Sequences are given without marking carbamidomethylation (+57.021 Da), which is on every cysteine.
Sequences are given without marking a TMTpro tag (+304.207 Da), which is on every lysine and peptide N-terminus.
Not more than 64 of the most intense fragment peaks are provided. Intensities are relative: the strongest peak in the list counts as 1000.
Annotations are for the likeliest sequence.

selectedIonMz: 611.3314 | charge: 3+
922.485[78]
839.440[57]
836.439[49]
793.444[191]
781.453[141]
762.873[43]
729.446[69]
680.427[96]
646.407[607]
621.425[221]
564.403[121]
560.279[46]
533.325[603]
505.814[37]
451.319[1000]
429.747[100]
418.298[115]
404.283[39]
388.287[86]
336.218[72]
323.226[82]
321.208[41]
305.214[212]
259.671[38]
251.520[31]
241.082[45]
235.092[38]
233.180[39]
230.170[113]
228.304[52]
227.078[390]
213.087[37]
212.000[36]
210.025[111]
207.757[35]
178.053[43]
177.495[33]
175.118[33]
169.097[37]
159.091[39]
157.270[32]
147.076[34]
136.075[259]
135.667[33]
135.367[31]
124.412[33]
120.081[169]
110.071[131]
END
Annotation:
| m/z | ion |
|---|---|
| 451.319 | y1 +K |
| 564.403 | y2 +I |
| 621.425 | y3 +G |
| 781.453 | y4 +C |
| 418.298 | b1 +L |
| 533.325 | b2 +D |
| 646.407 | b3 +I |
| 793.444 | b4 +M[Oxidation] |
| 922.485 | b5 +E |
| 729.446 | b4-CH4SO |
| 305.214 | intact tag |
Sequences that fit:
- LDIM[Oxidation]EECGIK	0.99
Chemical formula: C66[13C]14H136N14[15N]4O25S2
Precursor error: +0.4 ppm
Intensity explained: 56%
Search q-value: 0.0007
Observed mass: 1830.972 Da
Stretches of unproven order: none

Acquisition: Peptides were produced with trypsin as the protease. Measured on Orbitrap Exploris 480. Charge deconvolution was applied to those fragments whose charge was readable.